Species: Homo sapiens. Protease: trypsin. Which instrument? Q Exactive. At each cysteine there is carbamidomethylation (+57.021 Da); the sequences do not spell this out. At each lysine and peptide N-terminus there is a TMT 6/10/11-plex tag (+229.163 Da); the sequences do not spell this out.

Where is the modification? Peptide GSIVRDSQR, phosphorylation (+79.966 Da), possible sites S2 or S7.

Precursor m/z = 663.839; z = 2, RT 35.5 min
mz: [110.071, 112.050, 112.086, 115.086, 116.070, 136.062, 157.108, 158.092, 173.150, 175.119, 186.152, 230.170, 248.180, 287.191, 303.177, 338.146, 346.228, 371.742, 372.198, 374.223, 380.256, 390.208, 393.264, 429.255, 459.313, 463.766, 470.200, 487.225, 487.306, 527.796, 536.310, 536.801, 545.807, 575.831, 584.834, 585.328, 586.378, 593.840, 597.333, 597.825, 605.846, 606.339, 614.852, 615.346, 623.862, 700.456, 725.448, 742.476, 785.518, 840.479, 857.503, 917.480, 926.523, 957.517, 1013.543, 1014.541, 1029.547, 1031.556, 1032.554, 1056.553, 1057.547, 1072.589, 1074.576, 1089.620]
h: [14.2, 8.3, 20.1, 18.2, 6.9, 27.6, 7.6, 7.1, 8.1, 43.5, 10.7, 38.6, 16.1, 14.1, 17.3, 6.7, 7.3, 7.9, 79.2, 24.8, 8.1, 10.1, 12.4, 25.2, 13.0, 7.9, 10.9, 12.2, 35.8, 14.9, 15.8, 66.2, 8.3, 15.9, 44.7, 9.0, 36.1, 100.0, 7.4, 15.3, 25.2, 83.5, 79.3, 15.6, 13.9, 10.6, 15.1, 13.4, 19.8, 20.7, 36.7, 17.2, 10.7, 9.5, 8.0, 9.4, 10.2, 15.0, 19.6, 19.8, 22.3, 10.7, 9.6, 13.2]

It sits on S7: GSIVRDS(+79.97)QR. S7 accounts for b3 at 487.306, b4 at 586.378 and b6 at 857.503, which S2 cannot do.

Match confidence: confident
Fragment matches: 112.086: imm R-17, 157.108: y1-18, 158.092: y1-17, 175.119: y1, 230.170: whole tag, 287.191: b1, 303.177: y2, 346.228: a2, 371.742: b5^2+, 372.198: y3-98, 374.223: b2, 429.255: b6^2+, 459.313: a3, 463.766: b7-98^2+, 487.225: y4-98, 487.306: b3, 527.796: b8-98^2+, 586.378: b4, 614.852: parent-98^2+, 725.448: b5-17, 742.476: b5, 840.479: b6-17, 857.503: b6, 926.523: b7-98